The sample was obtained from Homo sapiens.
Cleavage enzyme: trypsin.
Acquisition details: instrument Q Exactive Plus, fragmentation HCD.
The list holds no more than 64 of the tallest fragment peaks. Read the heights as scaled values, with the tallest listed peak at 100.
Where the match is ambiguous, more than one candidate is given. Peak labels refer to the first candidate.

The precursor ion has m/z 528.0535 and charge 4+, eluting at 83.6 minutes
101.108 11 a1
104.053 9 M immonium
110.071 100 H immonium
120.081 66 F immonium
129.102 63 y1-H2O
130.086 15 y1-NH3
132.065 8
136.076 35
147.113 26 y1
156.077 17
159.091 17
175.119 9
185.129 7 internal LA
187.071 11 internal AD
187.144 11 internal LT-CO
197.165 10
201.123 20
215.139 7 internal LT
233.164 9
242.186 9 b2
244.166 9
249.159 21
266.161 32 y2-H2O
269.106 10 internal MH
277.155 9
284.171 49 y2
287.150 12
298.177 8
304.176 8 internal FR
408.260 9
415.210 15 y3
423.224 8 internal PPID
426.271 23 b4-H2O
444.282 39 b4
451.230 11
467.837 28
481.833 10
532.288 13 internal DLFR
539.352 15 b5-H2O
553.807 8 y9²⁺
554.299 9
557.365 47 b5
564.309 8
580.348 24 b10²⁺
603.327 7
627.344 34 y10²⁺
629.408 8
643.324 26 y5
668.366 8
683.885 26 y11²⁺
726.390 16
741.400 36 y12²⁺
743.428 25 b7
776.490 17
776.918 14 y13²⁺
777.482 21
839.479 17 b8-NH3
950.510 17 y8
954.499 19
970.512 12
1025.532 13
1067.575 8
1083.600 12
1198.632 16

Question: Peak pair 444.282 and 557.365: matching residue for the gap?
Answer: The gap amounts to 113.083; the matching residue is leucine or isoleucine (L/I) at residue mass 113.084.

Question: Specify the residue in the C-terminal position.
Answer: Lysine, K.

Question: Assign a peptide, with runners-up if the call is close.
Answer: KLTTLADLFRPPIDLMHK [99%]

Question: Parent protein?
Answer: UBX domain-containing protein 7 (UBXN7, O94888), residues 134 to 151.

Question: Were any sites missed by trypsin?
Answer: 1 found, after K1.

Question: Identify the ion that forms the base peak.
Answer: Assignment for m/z 110.071: H immonium, i.e. the immonium ion of histidine.